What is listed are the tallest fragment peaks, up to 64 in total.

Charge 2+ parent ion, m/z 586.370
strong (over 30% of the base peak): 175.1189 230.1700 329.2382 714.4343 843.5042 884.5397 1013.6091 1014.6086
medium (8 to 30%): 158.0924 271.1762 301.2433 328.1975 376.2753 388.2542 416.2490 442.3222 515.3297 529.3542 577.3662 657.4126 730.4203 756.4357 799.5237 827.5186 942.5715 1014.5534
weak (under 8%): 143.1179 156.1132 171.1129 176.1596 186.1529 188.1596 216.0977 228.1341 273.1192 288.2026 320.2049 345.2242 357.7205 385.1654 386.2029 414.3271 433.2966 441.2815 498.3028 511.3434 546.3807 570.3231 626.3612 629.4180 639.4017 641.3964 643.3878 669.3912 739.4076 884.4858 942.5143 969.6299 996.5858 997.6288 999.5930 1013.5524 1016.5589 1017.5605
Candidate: [TMT6plex]-VLSQGLGLR
Certainty: 0.99
Modifications: a TMT 6/10/11-plex tag on the N-terminus
Calculated mass: 1170.7287 Da
Bond coverage: 8 of 8
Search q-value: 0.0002
Source protein: Beta hydroxy acid dehydrogenase 2 (Had2, Q5U1B0)
Precursor neutral mass: 1170.725 Da
Residues the ladder does not order: none
Ions assigned: int. GL-28 (143.1179), y1-17 (158.0924), int. GL (171.1129), y1 (175.1189), int. SQ (216.0977), int. GLG (228.1341), intact tag (230.1700), y2-17 (271.1762), int. SQG (273.1192), y2 (288.2026), a1 (301.2433), y3-17 (328.1975), b1 (329.2382), y3 (345.2242), int. LSQG (386.2029), a2 (414.3271), y4-17 (441.2815), b2 (442.3222), y5-17 (498.3028), b3-18 (511.3434), y5 (515.3297), b3 (529.3542), precursor-18^2+ (577.3662), y6-17 (626.3612), a4 (629.4180), b4-18 (639.4017), y6 (643.3878), b4 (657.4126), b5 (714.4343), y7 (730.4203), a6 (799.5237), b6 (827.5186), y8 (843.5042), b7 (884.5397), a8 (969.6299), b8 (997.6288)
Likely interfering peptide: [TMT6plex]-WPGVTNLR, charge 2, m/z 586.34; its peaks: b3 (570.3231), b4 (669.3912), y7 (756.4357), b6 (884.4858)

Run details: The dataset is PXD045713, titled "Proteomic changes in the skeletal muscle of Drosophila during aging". Organism: Drosophila melanogaster. Sample details: run type: fraction series; strain: w1118; material: thorax (skeletal muscle), male; mixed conditions: age 1 week and 8 weeks; fraction: 10. enzyme=trypsin. Fragment spectra were generated by HCD and measured on Orbitrap Fusion.